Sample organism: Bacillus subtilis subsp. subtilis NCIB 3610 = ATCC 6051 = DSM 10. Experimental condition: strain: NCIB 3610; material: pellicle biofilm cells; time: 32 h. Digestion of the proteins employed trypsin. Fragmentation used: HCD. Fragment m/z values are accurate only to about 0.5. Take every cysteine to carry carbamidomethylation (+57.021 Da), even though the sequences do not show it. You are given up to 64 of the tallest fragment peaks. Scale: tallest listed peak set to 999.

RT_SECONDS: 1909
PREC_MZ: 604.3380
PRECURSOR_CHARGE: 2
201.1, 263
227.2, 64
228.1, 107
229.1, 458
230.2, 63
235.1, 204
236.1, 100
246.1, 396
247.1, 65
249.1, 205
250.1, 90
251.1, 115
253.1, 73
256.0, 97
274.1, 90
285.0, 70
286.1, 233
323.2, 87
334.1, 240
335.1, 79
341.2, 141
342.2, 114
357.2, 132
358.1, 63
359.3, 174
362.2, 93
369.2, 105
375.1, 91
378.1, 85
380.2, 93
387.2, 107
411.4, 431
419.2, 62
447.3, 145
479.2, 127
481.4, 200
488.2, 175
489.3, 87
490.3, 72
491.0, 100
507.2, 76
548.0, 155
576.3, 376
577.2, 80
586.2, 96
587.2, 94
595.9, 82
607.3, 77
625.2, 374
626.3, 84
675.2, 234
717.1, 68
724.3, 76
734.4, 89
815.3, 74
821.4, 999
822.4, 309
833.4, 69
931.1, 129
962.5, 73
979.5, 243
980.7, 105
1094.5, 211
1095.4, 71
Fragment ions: 201.1 -> a_2, 228.1 -> y_2-H2O, 229.1 -> b_2, 246.1 -> y_2, 286.1 -> b_3, 357.2 -> y_3-H2O, 369.2 -> b_4-H2O, 375.1 -> y_3, 387.2 -> b_4, 411.4 -> y_7²⁺, 488.2 -> y_4, 548.0 -> y_10²⁺, 607.3 -> y_5-H2O, 625.2 -> y_5, 626.3 -> y_5 M+1, 724.3 -> y_6, 815.3 -> b_8-H2O, 821.4 -> y_7, 822.4 -> y_7 M+1, 833.4 -> b_8, 979.5 -> y_9, 980.7 -> y_9 M+1, 1094.5 -> y_10, 1095.4 -> y_10 M+1
First choice: LDGTPVHLEVK (confidence 0.99)
Chemical formula: C54H90N14O17
Explained intensity: 54%
Neutral mass: 1206.661 Da
Residues whose order the peaks leave open: V10-K11